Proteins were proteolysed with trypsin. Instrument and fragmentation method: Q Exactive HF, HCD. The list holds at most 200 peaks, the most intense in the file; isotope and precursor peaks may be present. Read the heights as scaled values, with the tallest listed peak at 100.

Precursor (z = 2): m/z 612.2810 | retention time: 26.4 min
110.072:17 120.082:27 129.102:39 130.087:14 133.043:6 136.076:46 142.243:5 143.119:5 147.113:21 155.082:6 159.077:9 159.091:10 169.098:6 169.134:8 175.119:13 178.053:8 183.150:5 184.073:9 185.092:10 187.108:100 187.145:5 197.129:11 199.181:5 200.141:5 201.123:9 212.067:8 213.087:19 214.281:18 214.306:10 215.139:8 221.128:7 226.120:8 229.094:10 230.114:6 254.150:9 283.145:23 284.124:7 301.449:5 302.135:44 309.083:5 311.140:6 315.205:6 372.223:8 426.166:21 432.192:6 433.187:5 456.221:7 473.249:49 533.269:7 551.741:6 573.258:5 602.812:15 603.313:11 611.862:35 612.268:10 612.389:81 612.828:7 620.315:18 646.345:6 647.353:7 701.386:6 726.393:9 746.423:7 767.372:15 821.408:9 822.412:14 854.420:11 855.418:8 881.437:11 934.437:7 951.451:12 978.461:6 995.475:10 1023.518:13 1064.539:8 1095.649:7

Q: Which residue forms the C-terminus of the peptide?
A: R (arginine).

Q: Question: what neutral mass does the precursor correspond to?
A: With 1.00728 as the proton mass, (m/z − 1.00728) × 2 = 1222.547 Da.

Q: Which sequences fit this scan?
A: NNNNFFPSNR
Confidence: 0.99

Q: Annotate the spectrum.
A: 120.082 is immonium F, 175.119 is y(1), 212.067 is b(2)-NH3, 229.094 is b(2), 456.221 is y(4)-NH3, 473.249 is y(4), 620.315 is y(5), 767.372 is y(6), 881.437 is y(7), 978.461 is y(8)-NH3, 995.475 is y(8)

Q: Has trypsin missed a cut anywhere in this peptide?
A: None.

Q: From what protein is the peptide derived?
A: Carcinoembryonic antigen-related cell adhesion molecule 1 precursor (ceacam1, B0CLZ7), residues 865 to 874.

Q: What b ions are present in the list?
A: b2.

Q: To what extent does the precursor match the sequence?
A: Since the calculated m/z is 612.2812, the error works out to -0.4 ppm.